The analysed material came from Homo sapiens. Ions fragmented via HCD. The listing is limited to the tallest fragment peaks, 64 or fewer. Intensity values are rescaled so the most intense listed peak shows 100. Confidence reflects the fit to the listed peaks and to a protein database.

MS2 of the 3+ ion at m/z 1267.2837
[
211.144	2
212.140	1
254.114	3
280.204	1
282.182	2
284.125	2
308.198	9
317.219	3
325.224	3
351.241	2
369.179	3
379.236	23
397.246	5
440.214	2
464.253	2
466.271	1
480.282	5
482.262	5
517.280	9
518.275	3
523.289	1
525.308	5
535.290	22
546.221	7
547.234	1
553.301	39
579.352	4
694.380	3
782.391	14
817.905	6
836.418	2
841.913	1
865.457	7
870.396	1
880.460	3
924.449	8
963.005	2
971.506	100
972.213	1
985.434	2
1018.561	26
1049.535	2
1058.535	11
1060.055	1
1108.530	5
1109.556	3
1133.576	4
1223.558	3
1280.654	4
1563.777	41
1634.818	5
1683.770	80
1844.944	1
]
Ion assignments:
| m/z | ion |
|---|---|
| 971.51 | y(18)^2 |
| 1563.78 | y(14) |
| 1018.56 | y(9) |
| 379.24 | PPLA internal |
| 782.39 | y(14)^2 |
| 1058.54 | y(20)^2 |
| 308.20 | PPL internal |
| 546.22 | PGEFD internal |
| 865.46 | y(16)-H2O^2 |
| 817.91 | y(15)^2 |
| 1634.82 | y(15) |
| 480.28 | y(4) |
| 579.35 | y(5) |
| 1133.58 | y(10) |
| 1280.65 | y(11) |
| 317.22 | y(3) |
| 369.18 | SSPP internal |
| 694.38 | y(6) |
| 284.13 | PGE internal |
| 1049.54 | y(20)-H2O^2 |
| 282.18 | PLA internal |
| 440.21 | DPNI internal |
| 211.14 | PL internal |
| 1844.94 | y(17) |
First choice: [+42.0106]-GTHPVGTPPDSPGNTLNSSPPLAPGEFDPNIDVYGIK
Confidence in the match: highly likely, 90%
Modifications: acetylation on the N-terminus
Backbone bonds with an ion: 12 of 36
Protein match: Phosphatidylinositol 5-phosphate 4-kinase type-2 alpha (PIP4K2A, P48426)
Organism: Homo sapiens